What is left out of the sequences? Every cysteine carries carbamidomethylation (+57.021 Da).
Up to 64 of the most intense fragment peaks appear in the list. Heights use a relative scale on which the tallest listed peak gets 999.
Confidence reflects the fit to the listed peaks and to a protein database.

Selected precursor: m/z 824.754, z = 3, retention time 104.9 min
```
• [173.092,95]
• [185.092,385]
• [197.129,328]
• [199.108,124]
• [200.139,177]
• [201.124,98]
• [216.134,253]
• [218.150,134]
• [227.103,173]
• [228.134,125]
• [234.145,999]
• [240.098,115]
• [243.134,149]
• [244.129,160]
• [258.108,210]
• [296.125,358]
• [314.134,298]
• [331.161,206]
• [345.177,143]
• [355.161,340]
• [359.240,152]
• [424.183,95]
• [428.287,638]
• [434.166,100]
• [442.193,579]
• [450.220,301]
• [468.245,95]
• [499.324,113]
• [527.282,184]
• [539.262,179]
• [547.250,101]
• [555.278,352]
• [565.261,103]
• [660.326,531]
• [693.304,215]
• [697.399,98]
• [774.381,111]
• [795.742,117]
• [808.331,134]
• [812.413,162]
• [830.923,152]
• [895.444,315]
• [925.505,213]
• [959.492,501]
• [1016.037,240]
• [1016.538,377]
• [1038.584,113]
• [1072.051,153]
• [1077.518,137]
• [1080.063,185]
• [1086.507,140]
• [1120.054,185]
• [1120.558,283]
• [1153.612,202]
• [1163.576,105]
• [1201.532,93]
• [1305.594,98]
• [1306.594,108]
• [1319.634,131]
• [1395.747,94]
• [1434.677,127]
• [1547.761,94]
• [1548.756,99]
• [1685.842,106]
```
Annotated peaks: 173.09 (y3-H2O²⁺), 185.09 (b2), 199.11 (internal-PE-CO), 216.13 (y2-H2O), 227.10 (internal-PE), 234.15 (y2), 240.10 (internal-EQ-H2O), 243.13 (internal-EL), 258.11 (internal-EQ), 296.13 (b3-H2O), 314.13 (b3), 345.18 (y3-H2O), 355.16 (internal-PEQ), 424.18 (b4-H2O), 442.19 (b4), 450.22 (y4), 468.25 (internal-PEQL), 527.28 (a5), 539.26 (y10²⁺), 555.28 (b5), 660.33 (y12²⁺), 693.30 (y7), 774.38 (y14²⁺), 795.74 (y21³⁺), 808.33 (y8), 812.41 (b7), 830.92 (y15²⁺), 895.44 (y16²⁺), 925.51 (b8), 959.49 (y17²⁺), 1016.04 (y18²⁺), 1016.54 (y18²⁺ iso1), 1038.58 (b9), 1077.52 (y10), 1080.06 (y19²⁺), 1120.05 (b20²⁺), 1120.56 (b20²⁺ iso1), 1153.61 (b10), 1163.58 (b21²⁺), 1319.63 (y12), 1395.75 (b12), 1434.68 (y13), 1547.76 (y14), 1548.76 (y14 iso1)
Assignment: SPEQLKELLDLELRDGGESESK [0.99]
Modifications: none
Formula: C104H174N28O41
Protein's organism: Dicentrarchus labrax

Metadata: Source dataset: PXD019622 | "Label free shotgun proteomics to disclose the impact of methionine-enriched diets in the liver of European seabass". The analysed material came from Dicentrarchus labrax. Sample conditions: material: liver; time: 85 days of feeding. Protein cleavage by trypsin. Acquired on Q Exactive.